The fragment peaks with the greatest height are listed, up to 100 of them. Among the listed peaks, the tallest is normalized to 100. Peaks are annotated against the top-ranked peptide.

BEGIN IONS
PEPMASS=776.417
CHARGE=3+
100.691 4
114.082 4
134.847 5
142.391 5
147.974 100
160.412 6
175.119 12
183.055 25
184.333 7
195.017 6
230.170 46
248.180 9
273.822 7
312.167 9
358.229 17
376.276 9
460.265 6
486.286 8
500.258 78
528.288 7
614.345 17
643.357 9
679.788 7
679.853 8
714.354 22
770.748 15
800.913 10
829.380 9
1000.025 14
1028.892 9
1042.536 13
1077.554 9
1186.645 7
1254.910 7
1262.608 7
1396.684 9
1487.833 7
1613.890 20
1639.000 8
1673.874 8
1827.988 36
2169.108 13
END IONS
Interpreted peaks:
175.12  y(1)
500.26  y(6)
714.35  y(8)
829.38  y(9)
1186.65  y(10)
643.36  y(11)++
800.91  y(14)++
358.23  b(1)
486.29  b(2)
614.35  b(3)
1042.54  b(7)
1613.89  b(10)
1827.99  b(12)
1000.03  b(15)++
312.17  y(3)-NH3
770.75  precursor-NH3+++
230.17  intact tag
Rank 1: [TMT6plex]-QQQLGEEVK[TMT6plex]DVDGGGPGR
Confidence: 99%
Modifications: a TMT 6/10/11-plex tag on the N-terminus and a TMT 6/10/11-plex tag on K9
Molecular formula: C92[13C]8H165N27[15N]2O34
Calculated mass: 2326.2283 Da
Explained intensity: 54%
Bonds covered: 11 of 17
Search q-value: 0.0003
Neutral mass: 2326.229 Da
Stretches of unproven order: G5-E7, V11-D12, P16-G17

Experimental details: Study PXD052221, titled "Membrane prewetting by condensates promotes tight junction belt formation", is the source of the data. The biological material was derived from Canis lupus familiaris. Conditions of this sample: strain: MDCK-II. Digested with trypsin. Instrument for these spectra: Orbitrap Fusion Lumos.